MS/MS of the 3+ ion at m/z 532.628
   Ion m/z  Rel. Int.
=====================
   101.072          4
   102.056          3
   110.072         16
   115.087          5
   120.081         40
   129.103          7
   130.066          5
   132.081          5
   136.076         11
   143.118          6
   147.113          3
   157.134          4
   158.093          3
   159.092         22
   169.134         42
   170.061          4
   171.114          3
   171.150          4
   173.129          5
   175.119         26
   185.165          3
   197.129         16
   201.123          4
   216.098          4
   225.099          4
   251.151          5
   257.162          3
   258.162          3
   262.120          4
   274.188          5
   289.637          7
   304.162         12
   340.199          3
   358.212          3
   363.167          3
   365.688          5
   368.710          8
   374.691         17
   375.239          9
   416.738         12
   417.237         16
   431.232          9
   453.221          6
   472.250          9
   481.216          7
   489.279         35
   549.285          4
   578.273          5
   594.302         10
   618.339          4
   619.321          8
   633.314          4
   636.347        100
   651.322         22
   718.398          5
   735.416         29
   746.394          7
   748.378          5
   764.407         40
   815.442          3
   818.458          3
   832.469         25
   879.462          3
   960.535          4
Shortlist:
1. GGTQHLGLPVFNTVR [99%]
Modified residues: none | Formula: C71H114N22O20 | Monoisotopic mass: 1594.8580 Da | Matched intensity: 75% | Bond coverage: 11 of 14
What each peak is: 101.07 immonium Q, 110.07 immonium H, 120.08 immonium F, 143.12 internal-LG-CO, 158.09 y1-NH3, 169.13 internal-PV-CO, 171.11 internal-LG, 173.13 internal-TV-CO, 175.12 y1, 197.13 internal-PV, 201.12 internal-TV, 216.10 b3, 251.15 internal-HL, 257.16 y2-NH3, 262.12 internal-FN, 274.19 y2, 358.21 y3-NH3, 363.17 internal-FNT, 375.24 y3, 416.74 y7(2+), 431.23 b9(2+), 453.22 a5, 472.25 y4-NH3, 481.22 b5, 489.28 y4, 594.30 b6, 618.34 y5-H2O, 619.32 y5-NH3, 633.31 b7-H2O, 636.35 y5, 651.32 b7, 735.42 y6, 746.39 b8-H2O, 764.41 b8, 815.44 y7-NH3, 832.47 y7, 960.54 b10

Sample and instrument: Cleaved with trypsin. Note that the instrument was Q Exactive.